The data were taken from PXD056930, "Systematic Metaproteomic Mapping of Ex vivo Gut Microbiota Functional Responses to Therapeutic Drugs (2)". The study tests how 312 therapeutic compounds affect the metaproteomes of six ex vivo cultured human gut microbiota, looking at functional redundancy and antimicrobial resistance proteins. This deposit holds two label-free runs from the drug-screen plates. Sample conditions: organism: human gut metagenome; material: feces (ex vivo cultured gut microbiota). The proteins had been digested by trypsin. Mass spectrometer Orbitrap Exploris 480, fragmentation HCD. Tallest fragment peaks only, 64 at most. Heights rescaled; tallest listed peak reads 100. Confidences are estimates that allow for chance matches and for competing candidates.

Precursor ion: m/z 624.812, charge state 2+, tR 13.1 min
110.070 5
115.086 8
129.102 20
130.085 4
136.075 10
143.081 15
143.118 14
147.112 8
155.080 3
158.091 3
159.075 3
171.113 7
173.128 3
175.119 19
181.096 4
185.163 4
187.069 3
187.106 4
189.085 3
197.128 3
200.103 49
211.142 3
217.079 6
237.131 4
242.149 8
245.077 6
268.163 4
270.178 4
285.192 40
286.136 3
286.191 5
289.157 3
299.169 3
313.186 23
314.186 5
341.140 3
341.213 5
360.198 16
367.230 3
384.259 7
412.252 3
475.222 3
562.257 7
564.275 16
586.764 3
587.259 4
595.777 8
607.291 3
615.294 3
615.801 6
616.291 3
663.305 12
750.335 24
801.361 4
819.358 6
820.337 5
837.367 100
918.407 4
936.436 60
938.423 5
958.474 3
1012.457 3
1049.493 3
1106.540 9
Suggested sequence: AAGLVSSTSDANR (confidence 0.99)
PTMs: none
Chemical formula: C49H85N17O21
Monoisotopic mass: 1247.6106 Da
Bond coverage: 10 of 12
Observed mass: 1247.609 Da
Residues whose order the peaks leave open: A11-N12
Marked peaks:
* 837.367 = y8
* 936.436 = y9
* 200.103 = b3
* 285.192 = a4
* 750.335 = y7
* 313.186 = b4
* 175.119 = y1
* 360.198 = y3
* 143.081 = b2
* 143.118 = GL-CO internal
* 663.305 = y6
* 1106.540 = y11
* 242.149 = AGL internal
* 115.086 = a2
* 171.113 = GL internal
* 562.257 = y5
* 384.259 = a5
* 819.358 = y8-H2O
* 615.801 = p-H2O(2+)
* 820.337 = y8-NH3
* 187.106 = VS internal
* 270.178 = GLV internal
* 189.085 = ST internal
* 158.091 = y1-NH3
* 187.069 = DA internal
* 475.222 = y4
* 159.075 = DA-CO internal
* 412.252 = b5